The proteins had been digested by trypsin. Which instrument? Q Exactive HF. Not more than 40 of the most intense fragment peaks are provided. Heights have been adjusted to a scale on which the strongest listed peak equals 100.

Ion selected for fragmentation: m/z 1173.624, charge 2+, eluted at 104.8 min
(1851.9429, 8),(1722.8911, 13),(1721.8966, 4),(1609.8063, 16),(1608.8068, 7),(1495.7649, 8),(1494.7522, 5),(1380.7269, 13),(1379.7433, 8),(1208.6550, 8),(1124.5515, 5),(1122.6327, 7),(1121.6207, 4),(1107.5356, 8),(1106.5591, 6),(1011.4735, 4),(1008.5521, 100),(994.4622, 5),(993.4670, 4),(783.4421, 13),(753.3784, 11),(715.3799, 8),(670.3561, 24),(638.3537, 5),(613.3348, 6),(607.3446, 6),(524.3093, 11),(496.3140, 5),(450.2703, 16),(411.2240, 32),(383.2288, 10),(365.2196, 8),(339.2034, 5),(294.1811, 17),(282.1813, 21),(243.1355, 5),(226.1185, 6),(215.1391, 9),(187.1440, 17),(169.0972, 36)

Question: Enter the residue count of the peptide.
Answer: 22 residues long.

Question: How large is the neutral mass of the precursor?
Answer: 2345.233 Da. Working: subtract the proton mass 1.00728 from the m/z, then multiply by 2.

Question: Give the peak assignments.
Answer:
294.1811 → y2 +FK
450.2703 → y4 +GV
613.3348 → y5 +Y
670.3561 → y6 +G
783.4421 → y7 +L
1008.5521 → y9 +PQ
1121.6207 → y10 +I
1208.6550 → y11 +S
1379.7433 → y13 +GN
1494.7522 → y14 +D
1608.8068 → y15 +N
1721.8966 → y16 +L
215.1391 → b2 +TI
383.2288 → b4 +PA
496.3140 → b5 +L
365.2196 → b4-H2O
607.3446 → b6-H2O
187.1440 → a2
169.0972 → PA internal
226.1185 → PQ internal
243.1355 → LE internal
282.1813 → IPA internal
339.2034 → IPQ internal
411.2240 → PALE internal
524.3093 → PALEL internal
638.3537 → PALELN internal
1495.7649 → y14 M+1

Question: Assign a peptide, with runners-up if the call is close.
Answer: TIPALELNDGNSIPQLGYGVFK (99%)